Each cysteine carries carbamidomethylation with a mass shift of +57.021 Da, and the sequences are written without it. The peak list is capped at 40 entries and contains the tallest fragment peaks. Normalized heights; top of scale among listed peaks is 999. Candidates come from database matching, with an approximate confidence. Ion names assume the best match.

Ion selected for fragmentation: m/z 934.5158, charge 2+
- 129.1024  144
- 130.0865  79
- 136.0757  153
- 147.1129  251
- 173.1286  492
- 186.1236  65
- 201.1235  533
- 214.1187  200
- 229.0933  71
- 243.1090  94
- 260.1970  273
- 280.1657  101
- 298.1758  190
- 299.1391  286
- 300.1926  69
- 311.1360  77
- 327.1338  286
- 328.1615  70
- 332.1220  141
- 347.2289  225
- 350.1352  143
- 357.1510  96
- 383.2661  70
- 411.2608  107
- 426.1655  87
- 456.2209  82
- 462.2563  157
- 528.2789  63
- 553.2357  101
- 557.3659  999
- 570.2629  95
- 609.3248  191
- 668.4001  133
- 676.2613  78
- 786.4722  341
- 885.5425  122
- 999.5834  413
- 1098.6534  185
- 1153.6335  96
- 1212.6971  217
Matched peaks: 147.1129 = y1 +K, 260.1970 = y2 +I, 557.3659 = y5 +PSI, 786.4722 = y7 +TQ, 885.5425 = y8 +V, 999.5834 = y9 +N, 1098.6534 = y10 +V, 1212.6971 = y11 +N, 201.1235 = b2 +TV, 300.1926 = b3 +V, 528.2789 = b5 +NN, 129.1024 = y1-H2O, 130.0865 = y1-NH3, 668.4001 = y6-NH3, 173.1286 = a2, 186.1236 = VN-CO internal, 214.1187 = VN internal, 229.0933 = NN internal, 243.1090 = NQ internal, 280.1657 = PSI-H2O internal, 298.1758 = PSI internal, 328.1615 = VNN internal, 357.1510 = NNQ internal, 411.2608 = PSII internal, 456.2209 = VNNQ internal
Candidate sequences: {"TVVNNQNVNVTQPSIIK": "99%"}
Formula: C80H138N24O27
Calculated mass: 1867.0163 Da
Matched intensity: 71%
Backbone bonds with an ion: 11 of 16
Observed mass: 1867.017 Da
Residues the ladder does not order: T1-V2, T11-Q12, P13-I15

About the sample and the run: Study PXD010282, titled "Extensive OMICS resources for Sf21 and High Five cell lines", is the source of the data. The study's record names Spodoptera frugiperda and Trichoplusia ni. Experimental condition: strain: Sf21; material: cells; extract: tryptic peptides, high pH reversed-phase prefractionated; method: MaxQuant Andromeda peak list, HCD FTMS. The protease used was trypsin. The peak lists were processed by MaxQuant, which moves fragments of known charge to their 1+ m/z.